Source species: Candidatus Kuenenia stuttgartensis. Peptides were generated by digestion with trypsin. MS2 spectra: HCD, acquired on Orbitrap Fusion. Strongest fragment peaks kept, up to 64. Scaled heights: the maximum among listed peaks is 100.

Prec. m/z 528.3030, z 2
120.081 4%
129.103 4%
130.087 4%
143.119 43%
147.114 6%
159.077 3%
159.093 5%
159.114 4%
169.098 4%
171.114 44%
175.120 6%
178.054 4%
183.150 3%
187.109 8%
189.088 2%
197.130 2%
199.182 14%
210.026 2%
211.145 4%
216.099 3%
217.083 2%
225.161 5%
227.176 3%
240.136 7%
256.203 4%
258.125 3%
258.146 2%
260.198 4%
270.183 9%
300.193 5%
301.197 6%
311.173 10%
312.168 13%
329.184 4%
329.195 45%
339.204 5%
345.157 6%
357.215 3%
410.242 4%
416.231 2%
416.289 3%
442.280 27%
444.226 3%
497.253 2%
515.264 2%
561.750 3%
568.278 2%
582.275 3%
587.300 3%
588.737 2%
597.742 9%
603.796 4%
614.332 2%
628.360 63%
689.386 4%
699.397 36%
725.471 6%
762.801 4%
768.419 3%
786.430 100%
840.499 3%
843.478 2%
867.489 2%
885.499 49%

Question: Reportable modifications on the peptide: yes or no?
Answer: Nope.

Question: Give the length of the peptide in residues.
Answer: 10 residues long.

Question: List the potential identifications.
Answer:
- AVVSAWIPGR, 99%

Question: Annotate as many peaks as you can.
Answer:
143.119,a2
159.077,internal-SA
159.093,immonium W
159.114,internal-VS-CO
169.098,internal-VS-H2O
171.114,b2
175.120,y1
183.150,internal-IP-CO
187.109,internal-VS
211.145,internal-IP
240.136,internal-VSA-H2O
258.125,internal-AW
258.146,internal-VSA
270.183,b3
312.168,y3-NH3
329.195,y3
339.204,b4-H2O
345.157,internal-SAW
357.215,b4
410.242,b5-H2O
442.280,y4
444.226,internal-VSAW
614.332,b6
628.360,y5
699.397,y6
768.419,y7-H2O
786.430,y7
867.489,y8-H2O
885.499,y8

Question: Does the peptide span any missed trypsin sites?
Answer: The peptide contains none.

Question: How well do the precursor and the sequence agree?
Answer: By calculation the m/z is 528.3035, which means an error of -0.9 ppm.

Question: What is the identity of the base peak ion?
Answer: m/z 786.430 = y7; the last 7 residues (SAWIPGR), charge 1+.